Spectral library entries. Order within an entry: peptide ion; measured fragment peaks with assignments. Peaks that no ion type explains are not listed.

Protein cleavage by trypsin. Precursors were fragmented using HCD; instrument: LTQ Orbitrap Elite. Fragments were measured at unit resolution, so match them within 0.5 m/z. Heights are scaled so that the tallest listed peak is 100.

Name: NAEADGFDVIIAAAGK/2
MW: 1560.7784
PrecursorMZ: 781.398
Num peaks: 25
158.05 67 a2
169.09 21 b2-NH3
186.05 100 b2
204.15 20 y2
275.14 32 y3
298.07 28 b3-NH3
315.16 65 b3
346.25 38 y4
369.13 16 b4-NH3
386.16 16 b4
417.22 46 y5
530.32 56 y6
531.26 24 y6 isotope
643.46 29 y7
742.41 24 y8
743.39 15 y8 isotope
802.41 23 b8-H2O
857.54 29 y9
1004.66 16 y10
1061.67 35 y11
1062.61 24 y11 isotope
1176.68 33 y12
1177.74 26 y12 isotope
1247.75 27 y13
1376.79 20 y14
Certainty: 99%

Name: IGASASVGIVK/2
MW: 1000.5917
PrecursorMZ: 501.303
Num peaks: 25
129.13 22 y1-H2O
143.13 15 a2
147.07 21 y1
171.07 52 b2
242.09 20 b3
246.09 14 y2
311.07 8 b4-H2O
329.07 11 b4
400.15 5 b5
416.28 15 y4
417.19 5 y4 isotope
444.85 7 y10^2
487.10 5 b6
515.40 8 y5
586.50 6 b7
602.44 30 y6
603.33 7 y6 isotope
673.50 29 y7
674.49 6 y7 isotope
760.48 42 y8
761.43 11 y8 isotope
831.54 46 y9
832.53 13 y9 isotope
888.56 100 y10
889.59 41 y10 isotope
Certainty: 99%

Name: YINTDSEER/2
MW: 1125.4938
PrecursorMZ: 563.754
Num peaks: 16
249.16 78 a2
277.12 21 b2
304.17 4 y2
391.18 2 b3
416.72 13 y7-H2O^2
520.32 15 y4
635.21 13 y5
636.27 5 y5 isotope
736.36 13 y6
737.28 6 y6 isotope
833.36 10 y7-NH3
834.28 3 y7-NH3 isotope
850.38 100 y7
851.41 28 y7 isotope
963.40 6 y8
964.41 3 y8 isotope
Certainty: 99%

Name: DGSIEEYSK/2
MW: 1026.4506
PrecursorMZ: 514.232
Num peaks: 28
129.12 10 y1-H2O
136.11 8 immonium Y
145.07 16 a2
147.11 10 y1
155.12 13 b2-H2O
173.06 44 b2
232.10 12 a3
234.19 20 y2
242.08 15 b3-H2O
260.10 32 b3
355.16 8 b4-H2O
384.80 12 y6^2
397.23 20 y3
398.26 6 y3 isotope
428.25 6 y7^2
447.90 8 y8-H2O^2
505.51 17 precursor-H2O^2
508.29 8 y4-H2O
526.27 21 y4
527.36 6 y4 isotope
631.41 11 b6
637.28 17 y5-H2O
655.37 100 y5
656.38 32 y5 isotope
768.40 45 y6
769.35 15 y6 isotope
855.44 22 y7
856.43 8 y7 isotope
Certainty: 99%

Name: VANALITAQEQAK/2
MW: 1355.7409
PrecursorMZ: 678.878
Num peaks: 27
147.14 9 y1
171.10 15 b2
218.11 7 y2
285.10 42 b3
328.30 11 a4 or y3-H2O
329.21 12 y3-NH3
346.23 11 y3
356.25 46 b4
357.15 9 b4 isotope
441.25 17 a5
452.28 13 b5-NH3
457.26 12 y4-H2O
469.42 16 b5
475.17 10 y4
492.30 7 y9-H2O^2
565.53 7 b6-NH3
582.28 7 b6
603.30 13 y5
629.58 9 y12^2
674.45 30 y6
775.47 90 y7
776.49 26 y7 isotope
888.54 100 y8
889.52 36 y8 isotope
1001.66 39 y9
1002.63 15 y9 isotope
1072.66 16 y10
Certainty: 99%